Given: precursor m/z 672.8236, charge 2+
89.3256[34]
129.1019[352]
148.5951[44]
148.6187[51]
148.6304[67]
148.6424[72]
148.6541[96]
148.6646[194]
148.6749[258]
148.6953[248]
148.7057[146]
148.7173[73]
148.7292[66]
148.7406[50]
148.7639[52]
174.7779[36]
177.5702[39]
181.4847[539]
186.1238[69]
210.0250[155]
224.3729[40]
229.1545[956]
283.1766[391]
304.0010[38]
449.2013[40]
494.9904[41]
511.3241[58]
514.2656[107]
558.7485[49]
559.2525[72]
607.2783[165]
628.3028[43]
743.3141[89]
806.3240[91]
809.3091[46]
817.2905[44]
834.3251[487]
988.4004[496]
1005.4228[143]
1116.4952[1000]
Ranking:
  IREDC[+57.0215]C[+57.0215]PGKPL, probability 0.99
Modifications: carbamidomethylation on C5 and carbamidomethylation on C6; Precursor error: +0.0 ppm; Protein: Leucine--tRNA ligase, cytoplasmic (LARS1, Q9P2J5); Taxon: Homo sapiens; Order not shown by the fragments: I1-D4, P7-G8
Identified fragments: 1116.4952 b9, 229.1545 y2, 988.4004 b8, 834.3251 b6, 283.1766 int(PGK), 607.2783 b10²⁺, 514.2656 b4, 186.1238 int(GK), 511.3241 y5, 558.7485 b9²⁺, 817.2905 b6-NH3

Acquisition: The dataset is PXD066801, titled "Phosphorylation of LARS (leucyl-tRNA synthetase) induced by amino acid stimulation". The biological material was derived from Homo sapiens. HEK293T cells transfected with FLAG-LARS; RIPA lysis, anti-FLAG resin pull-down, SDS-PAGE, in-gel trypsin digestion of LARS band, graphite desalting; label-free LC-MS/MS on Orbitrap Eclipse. Experimental condition: strain: HEK293T; material: cells; genotype: overexpression of FLAG-tagged LARS; extract: anti-FLAG affinity purification, in-gel digest of LARS band. Enzyme used for proteolysis: trypsin. Acquisition was done on Orbitrap Eclipse.